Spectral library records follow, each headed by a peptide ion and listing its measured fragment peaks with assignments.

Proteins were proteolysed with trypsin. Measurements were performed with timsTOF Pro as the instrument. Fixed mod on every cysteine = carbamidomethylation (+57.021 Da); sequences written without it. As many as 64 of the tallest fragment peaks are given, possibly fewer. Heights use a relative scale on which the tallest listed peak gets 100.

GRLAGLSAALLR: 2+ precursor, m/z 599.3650
199.6221;4|214.1084;4|240.1676;4|289.1948;3|299.1642;7
299.2054;13|300.1737;9|322.7863;4|327.2380;3|352.2306;6
356.2273;3|370.2442;5|382.2935;2|384.2203;3|388.1262;3
401.2776;3 y3|412.2479;3|427.2250;3|427.2604;4 y9-H2O++|437.2454;5
437.2837;3|438.2783;3|438.6724;2|441.2769;3|449.2292;3
451.2601;3|452.7082;3|469.2689;4|472.3200;7 y4|479.2158;3
486.1760;3|499.6548;3|505.2972;3|512.8083;3|526.3268;3 y5-NH3
540.3433;5|541.8279;3|543.3533;28 y5|560.2956;3|568.3252;3
568.3366;5|576.7681;4|613.3608;3 y6-NH3|630.3842;57 y6|655.3679;2
657.7795;3|665.3164;5|725.4550;3 y7-H2O|743.4712;23 y7|767.3654;4
782.4241;3|783.4552;3 y8-NH3|800.4879;100 y8|802.8713;3|871.5255;97 y9
873.4442;3|913.4069;4|913.4262;5|941.5191;3|984.6039;3 y10
985.6259;7|1041.6320;6|1042.6155;3|1099.6591;8
Est. probability: 0.99

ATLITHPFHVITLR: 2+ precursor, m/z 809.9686
268.1622;7 b3-H2O|286.1760;7 b3|299.2043;11|327.1965;15|363.1605;10
373.1463;6|389.2517;9 y3|416.2054;8|426.1907;13|438.2323;8
440.2813;19|444.2037;18|474.1964;7|482.2920;12 b5-H2O|491.2921;6
491.7915;6 y8++|492.2061;13|500.3006;17 b5|502.3287;13 y4|545.3065;30
551.3125;15 y9-H2O++|560.3203;17 y9++|576.2465;6|590.3005;7|591.2687;6
591.3589;10|601.3970;8 y5|609.3680;21 a6|610.8433;22 y10++|619.3511;27 b6-H2O
632.3376;17|637.3587;28 b6|652.3666;6|667.3861;13 y11++|667.8885;13 y11++ iso1
692.3119;6|711.8432;17|723.9255;8 y12++|738.4526;14 y6|745.4193;14
752.9020;8|753.4022;9|762.3676;27|781.4015;10|788.4480;6
788.9609;8|791.3491;6|800.9360;11|800.9639;32 parent-H2O++|802.8928;10
811.8986;50|874.4579;12|885.5226;15 y7|918.4597;14|931.4819;20
982.5737;100 y8|1019.5355;6|1032.5312;21|1065.5266;14|1119.6365;23 y9
1178.6128;8|1179.5974;17|1220.6780;12 y10|1221.6816;13 y10 iso1
Est. probability: 0.99

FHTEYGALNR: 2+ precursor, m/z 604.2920
239.1107;4 HT internal|241.1401;5|257.1333;7 a2|258.1400;5|268.1049;10
269.1121;6|285.1285;18 b2|304.1540;5|317.1453;5|326.1165;4
338.1661;4|359.1506;4 b6-H2O++|368.1913;4|379.9984;4|386.1781;11 b3
412.2577;4|418.6759;7|468.6659;4|474.2927;7|482.7247;4
485.7013;4|487.7389;4|495.8894;5|498.2518;6|505.7563;4
506.2658;5|508.1771;4|513.2455;5|521.7535;17 y9-H2O++|522.2508;20 y9-H2O++ iso1
525.2295;4|530.2986;13 y5|530.7563;19 y9++|531.2577;28|531.6539;5
556.2891;5|560.1635;4|564.7751;4|571.2686;4|572.1687;4
578.6046;4|582.1631;4|582.7830;4|590.2311;5|590.7234;4
595.2888;26 parent-H2O++|606.1996;4|641.2541;8|651.2825;7|655.3353;4
693.3205;4|693.3597;52 y6|695.3633;6|777.3884;4|804.3790;11
804.4028;6|822.4000;45 y7|838.2595;5|905.4327;13 y8-H2O|907.4482;4
923.4466;100 y8|926.4766;5|931.3998;4|1070.4844;4
Est. probability: 0.99